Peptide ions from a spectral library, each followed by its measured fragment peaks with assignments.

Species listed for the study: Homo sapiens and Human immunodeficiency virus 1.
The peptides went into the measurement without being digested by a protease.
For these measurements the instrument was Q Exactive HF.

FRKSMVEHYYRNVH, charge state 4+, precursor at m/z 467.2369
[129.102, 22]
[136.076, 15] <imm. Y>
[137.060, 4]
[156.077, 32] <y1>
[173.129, 15]
[182.081, 6]
[183.113, 7]
[201.123, 16]
[213.567, 4]
[216.098, 4]
[221.128, 3]
[249.098, 4]
[265.114, 6]
[267.109, 3]
[287.150, 3] <b2-NH3>
[297.156, 7]
[304.176, 7] <b2>
[358.184, 3]
[366.177, 4] <internal VEH>
[432.272, 5] <b3>
[433.229, 3]
[479.261, 4]
[516.267, 5]
[574.345, 17]
[601.318, 28]
[602.340, 9]
[619.330, 8]
[622.349, 4] <a5>
[650.343, 8] <b5>
[668.351, 3]
[673.414, 7]
[688.352, 10] <y5>
[715.361, 18]
[721.417, 24]
[733.372, 15]
[816.411, 4]
[834.422, 6]
[845.385, 3]
[851.415, 22] <y6>
[878.455, 4] <b7>
[933.530, 6]
[944.437, 3]
[962.446, 4]
[987.520, 4] <a8>
[988.471, 25] <y7>
[1015.513, 8] <b8>
[1061.514, 3]
[1099.505, 11] <y8-H2O>
[1117.516, 14] <y8>
[1122.568, 39]
[1216.584, 15] <y9>
[1267.590, 3]
[1276.634, 11]
[1295.585, 3]
[1611.781, 25] <b12>
[1682.858, 21] <a13>
[1702.767, 8]
[1710.855, 8] <b13>
[1728.862, 3]
[1817.795, 9]
[1834.821, 10]
[1847.895, 17]
[1862.826, 12]
[1865.928, 100] <precursor>
ID confidence: very strong, 99%

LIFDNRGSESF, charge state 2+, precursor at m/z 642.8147
[102.055, 7] <imm. E>
[104.071, 2]
[110.071, 11]
[115.087, 2]
[120.081, 47] <imm. F>
[129.102, 25]
[130.050, 4]
[132.102, 5]
[136.076, 26]
[143.118, 3]
[148.061, 11]
[159.113, 2]
[165.055, 8]
[166.087, 30] <y1>
[173.129, 2]
[182.081, 18]
[199.181, 100] <a2>
[201.124, 4]
[207.113, 5]
[211.144, 3]
[216.135, 2]
[217.082, 3] <internal SE>
[219.113, 3]
[227.176, 33] <b2>
[231.098, 2]
[233.165, 4]
[235.108, 4] <y2-H2O>
[237.124, 2]
[243.155, 2]
[247.129, 2]
[253.119, 17] <y2>
[265.118, 2]
[277.119, 4]
[283.129, 10]
[319.111, 2]
[320.172, 4]
[429.270, 2]
[443.250, 2]
[560.287, 2]
[639.793, 2]
[659.356, 2]
[706.353, 3]
[748.378, 2]
[767.374, 2]
[796.359, 25] <y7>
[806.343, 10]
[875.361, 3]
[893.375, 14] <y8-H2O>
[903.469, 4] <b8>
[911.386, 20] <y8>
[959.416, 4]
[1004.517, 2] <a9>
[1018.428, 2]
[1019.430, 4]
[1032.512, 12] <b9>
[1037.441, 3]
[1040.443, 5] <y9-H2O>
[1058.454, 88] <y9>
[1118.445, 2]
[1119.545, 2] <b10>
[1171.539, 4] <y10>
[1264.698, 3]
[1283.622, 3]
[1625.799, 3]
ID confidence: very strong, 99%

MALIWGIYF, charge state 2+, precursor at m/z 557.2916
[84.044, 11]
[84.081, 33]
[86.096, 92] <imm. L/I>
[102.055, 7]
[104.053, 19] <imm. M>
[104.071, 3]
[110.071, 15]
[120.081, 100] <imm. F>
[129.102, 45]
[131.082, 6]
[132.102, 5]
[136.076, 52] <imm. Y>
[141.066, 3]
[150.059, 4]
[157.134, 4] <internal AL-CO>
[159.076, 4]
[159.092, 6] <imm. W>
[159.113, 6]
[165.055, 20]
[166.086, 12] <y1>
[173.103, 5]
[173.129, 6]
[175.090, 17] <a2>
[182.081, 46]
[185.128, 6] <internal AL>
[186.087, 7]
[187.108, 7]
[200.139, 3]
[201.124, 9]
[203.085, 15] <b2>
[205.097, 3]
[207.113, 7]
[225.134, 4]
[228.134, 3]
[233.165, 3]
[235.108, 3]
[259.130, 6]
[293.113, 8]
[315.178, 11]
[329.150, 12] <y2>
[335.139, 3]
[349.151, 4]
[453.245, 3]
[470.273, 5] <internal LIWG>
[485.283, 4]
[510.271, 4]
[583.357, 7]
[672.349, 9] <b6>
[689.372, 3]
[694.388, 8]
[746.419, 4]
[748.483, 6]
[757.437, 5] <a7>
[764.431, 8]
[781.400, 4]
[785.433, 10] <b7>
[798.416, 4] <y6>
[809.416, 9]
[819.403, 3]
[927.494, 12]
[931.497, 3]
[933.478, 3]
[956.484, 6]
[966.404, 3]
ID confidence: strong, 90%

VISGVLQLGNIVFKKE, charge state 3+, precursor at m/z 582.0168
[129.102, 38]
[132.102, 4]
[136.076, 17]
[165.055, 4]
[166.086, 14]
[171.113, 2] <internal LG>
[173.129, 4] <internal IS-CO>
[182.081, 11]
[184.074, 9]
[185.129, 3]
[185.165, 100] <a2>
[199.108, 3]
[201.123, 4] <internal IS>
[213.160, 27] <b2>
[239.149, 3]
[242.150, 11] <internal LQ>
[244.129, 25] <internal SGV>
[257.197, 3] <internal KK>
[276.156, 19] <y2>
[276.171, 6] <internal FK>
[285.156, 2] <internal LGN>
[319.111, 6]
[329.219, 5] <a4>
[339.203, 3] <b4-H2O>
[357.214, 12] <b4>
[383.218, 4]
[404.251, 12] <y3>
[404.266, 3] <internal FKK>
[423.238, 2]
[431.261, 3]
[451.303, 3]
[468.246, 4]
[503.335, 2] <internal VFKK>
[509.273, 3]
[531.293, 3]
[551.319, 17] <y4>
[562.210, 12]
[564.258, 3]
[564.390, 4]
[564.413, 5]
[579.829, 2] <y10-NH3²⁺>
[598.356, 5]
[650.388, 13] <y5>
[752.393, 2]
[755.406, 4]
[763.471, 3] <y6>
[787.483, 7]
[877.515, 4] <y7>
[881.490, 4]
[882.506, 5]
[900.568, 4]
[934.536, 30] <y8>
[969.536, 10]
[981.573, 3] <b10>
[1047.620, 26] <y9>
[1158.656, 11] <y10-NH3>
[1164.619, 41]
[1175.679, 17] <y10>
[1288.767, 29] <y11>
[1444.855, 8] <y13>
[1513.866, 4] <y14-H2O>
[1514.869, 5] <y14-NH3>
[1531.884, 95] <y14>
[1644.968, 9] <y15>
ID confidence: very strong, 99%